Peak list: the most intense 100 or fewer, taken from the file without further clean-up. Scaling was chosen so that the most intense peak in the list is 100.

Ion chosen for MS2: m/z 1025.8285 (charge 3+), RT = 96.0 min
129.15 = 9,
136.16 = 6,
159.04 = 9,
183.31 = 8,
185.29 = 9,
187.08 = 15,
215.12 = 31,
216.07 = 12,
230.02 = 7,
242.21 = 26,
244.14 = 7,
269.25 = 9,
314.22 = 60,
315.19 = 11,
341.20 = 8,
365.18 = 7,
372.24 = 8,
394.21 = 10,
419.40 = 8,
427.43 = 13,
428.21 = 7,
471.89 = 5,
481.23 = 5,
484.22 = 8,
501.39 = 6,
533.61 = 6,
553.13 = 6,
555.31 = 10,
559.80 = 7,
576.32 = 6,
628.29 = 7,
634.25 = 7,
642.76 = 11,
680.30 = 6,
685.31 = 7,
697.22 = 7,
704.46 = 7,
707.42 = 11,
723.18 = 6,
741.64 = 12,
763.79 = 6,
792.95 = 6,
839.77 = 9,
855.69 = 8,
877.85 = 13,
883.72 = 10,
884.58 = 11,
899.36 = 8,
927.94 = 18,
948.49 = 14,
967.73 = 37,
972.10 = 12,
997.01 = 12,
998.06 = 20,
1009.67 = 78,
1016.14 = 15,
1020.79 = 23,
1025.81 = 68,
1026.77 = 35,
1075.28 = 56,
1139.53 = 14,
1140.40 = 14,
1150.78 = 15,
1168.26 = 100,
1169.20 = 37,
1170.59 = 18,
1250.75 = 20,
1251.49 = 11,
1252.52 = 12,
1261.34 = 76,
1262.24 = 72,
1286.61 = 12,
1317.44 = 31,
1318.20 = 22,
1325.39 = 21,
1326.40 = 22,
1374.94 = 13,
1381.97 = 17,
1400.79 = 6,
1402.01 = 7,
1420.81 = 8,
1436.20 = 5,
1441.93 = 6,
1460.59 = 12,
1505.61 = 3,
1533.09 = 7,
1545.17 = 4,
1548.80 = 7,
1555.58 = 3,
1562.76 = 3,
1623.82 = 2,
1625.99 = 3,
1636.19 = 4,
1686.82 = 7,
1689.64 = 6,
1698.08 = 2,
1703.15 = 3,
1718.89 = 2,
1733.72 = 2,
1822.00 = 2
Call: DVVLQWGEMPTSVAYIHSNQIMGWGEK
P(correct): 99%
Molecular formula: C138H207N35O41S2 | Explained intensity: 40% | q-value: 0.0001 | Stretches of unproven order: D1-V2, P10-A14, Y15-I16, H17-N19, Q20-I21, G23-G25, E26-K27
Assigned peaks: y1-H2O+ 129.15; imm Y 136.16; imm W 159.04; a2+ 187.08; b2+ 215.12; b3+ 314.22; b4+ 427.43; y4-H2O+ 501.39; b5+ 555.31; y5+ 576.32; y6+ 707.42; b6+ 741.64; y8+ 948.49; y18++ 1009.67; y19++ 1075.28; y20++ 1139.53; y21++ 1168.26; b22++ 1250.75; y22++ 1261.34; y11+ 1286.61; y23++ 1325.39; y24++ 1381.97; b25++ 1400.79; y13+ 1562.76

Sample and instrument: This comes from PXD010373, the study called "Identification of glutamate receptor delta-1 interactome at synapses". Species sampled: Mus musculus. Experimental condition: strain: Swiss; material: brain synaptic membrane fraction; time: postnatal day 15; extract: immunoprecipitation, on-bead tryptic digest. Digestion was done with trypsin. Data were collected with HCD fragmentation on Orbitrap Fusion Lumos. Fragment masses are of low resolution, good to about 0.5 m/z.